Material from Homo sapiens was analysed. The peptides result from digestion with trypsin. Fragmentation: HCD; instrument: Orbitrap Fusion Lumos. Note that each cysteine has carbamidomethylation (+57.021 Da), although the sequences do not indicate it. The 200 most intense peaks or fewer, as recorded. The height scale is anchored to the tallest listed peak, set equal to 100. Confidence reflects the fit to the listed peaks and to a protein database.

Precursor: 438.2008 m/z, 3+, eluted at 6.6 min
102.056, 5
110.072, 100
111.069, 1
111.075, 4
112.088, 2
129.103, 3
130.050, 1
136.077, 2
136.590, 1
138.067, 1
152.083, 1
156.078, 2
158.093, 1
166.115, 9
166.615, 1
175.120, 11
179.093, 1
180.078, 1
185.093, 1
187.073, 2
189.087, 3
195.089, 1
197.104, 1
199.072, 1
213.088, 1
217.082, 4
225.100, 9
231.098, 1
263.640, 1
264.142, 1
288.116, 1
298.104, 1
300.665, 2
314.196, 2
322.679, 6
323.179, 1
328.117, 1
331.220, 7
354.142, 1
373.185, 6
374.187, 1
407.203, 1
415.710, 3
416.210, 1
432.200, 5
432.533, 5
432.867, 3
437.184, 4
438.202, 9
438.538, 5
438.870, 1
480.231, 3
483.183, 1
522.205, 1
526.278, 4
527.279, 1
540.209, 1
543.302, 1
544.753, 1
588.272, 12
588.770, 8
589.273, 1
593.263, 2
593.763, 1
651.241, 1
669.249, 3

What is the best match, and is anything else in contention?
HSEEGETPDRR
Confidence in the match: secure, 99%

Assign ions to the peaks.
E immonium 102.06, H immonium 110.07, H immonium isotope 111.08, R-NH3 immonium 112.09, y1-NH3+ 158.09, y2++ 166.12, y2++ isotope 166.62, y1+ 175.12, internal PD-CO 185.09, internal EG 187.07, internal SE-CO 189.09, a2+ 197.10, internal SE-H2O 199.07, internal PD 213.09, internal SE 217.08, b2+ 225.10, internal ET 231.10, y4-NH3++ 263.64, y2-NH3+ 314.20, y5++ 322.68, y5++ isotope 323.18, y2+ 331.22, b3+ 354.14, y7-NH3++ 407.20, y7++ 415.71, y7++ isotope 416.21, parent-H2O+++ 432.20, parent-H2O+++ isotope 432.53, parent-H2O+++ 2nd isotope 432.87, parent+++ 438.20, parent+++ isotope 438.54, parent+++ 2nd isotope 438.87, y8++ 480.23, b4+ 483.18, y4-NH3+ 526.28, y4-NH3+ isotope 527.28, b5+ 540.21, y4+ 543.30, y9++ 544.75, y10++ 588.27, y10++ isotope 588.77, y10++ 2nd isotope 589.27, b6-H2O+ 651.24, b6+ 669.25

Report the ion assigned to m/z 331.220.
At m/z 331.220 the ion is y2+, which denotes the last 2 residues (RR), charge 1+.

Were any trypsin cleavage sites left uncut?
The count is 1, after R10.

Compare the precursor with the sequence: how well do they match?
Expected m/z 438.2007; deviation +0.2 ppm.

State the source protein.
Histone-lysine N-methyltransferase 2B (KMT2B, Q9UMN6), residues 1478 to 1488.